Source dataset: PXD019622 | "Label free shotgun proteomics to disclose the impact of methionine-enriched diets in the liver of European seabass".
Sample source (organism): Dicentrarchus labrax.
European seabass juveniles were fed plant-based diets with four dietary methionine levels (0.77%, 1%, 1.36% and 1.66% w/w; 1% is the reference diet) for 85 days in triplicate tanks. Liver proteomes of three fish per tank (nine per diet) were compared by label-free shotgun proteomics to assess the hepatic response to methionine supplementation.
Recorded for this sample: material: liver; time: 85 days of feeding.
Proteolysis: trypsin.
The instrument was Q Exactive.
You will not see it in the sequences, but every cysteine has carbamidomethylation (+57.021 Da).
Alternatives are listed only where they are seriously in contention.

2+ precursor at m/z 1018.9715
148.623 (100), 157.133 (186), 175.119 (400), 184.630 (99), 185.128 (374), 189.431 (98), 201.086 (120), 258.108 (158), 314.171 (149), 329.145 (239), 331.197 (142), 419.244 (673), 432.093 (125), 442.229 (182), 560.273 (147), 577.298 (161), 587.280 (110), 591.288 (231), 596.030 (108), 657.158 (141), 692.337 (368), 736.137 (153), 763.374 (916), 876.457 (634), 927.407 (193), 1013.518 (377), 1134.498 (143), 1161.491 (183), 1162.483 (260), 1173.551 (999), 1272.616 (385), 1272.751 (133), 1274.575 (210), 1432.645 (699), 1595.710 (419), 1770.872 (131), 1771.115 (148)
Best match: LAEQYCVCHLATGDMLR, near certain
Modifications: only the fixed ones
Molecular formula: C85H137N25O27S3
Error: +0.3 ppm
Share of listed intensity explained: 78%
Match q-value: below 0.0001
Protein: Adenylate kinase 2, mitochondrial (AK2, A0A8C4GWE1)
Protein positions: 37-53
Observed mass: 2035.928 Da
Stretches of unproven order: L1-A2, G13-D14, M15-L16
Fragment ions: a2 = 157.133, y1 = 175.119, b2 = 185.128, internal AE = 201.086, internal EQ = 258.108, b3 = 314.171, internal AEQ = 329.145, y3 = 419.244, b4 = 442.229, y10^2 = 587.280, y5 = 591.288, y6 = 692.337, y7 = 763.374, y8 = 876.457, y9 = 1013.518, b9 = 1161.491, y10 = 1173.551, y11 = 1272.616, b10 = 1274.575, y12 = 1432.645, y13 = 1595.710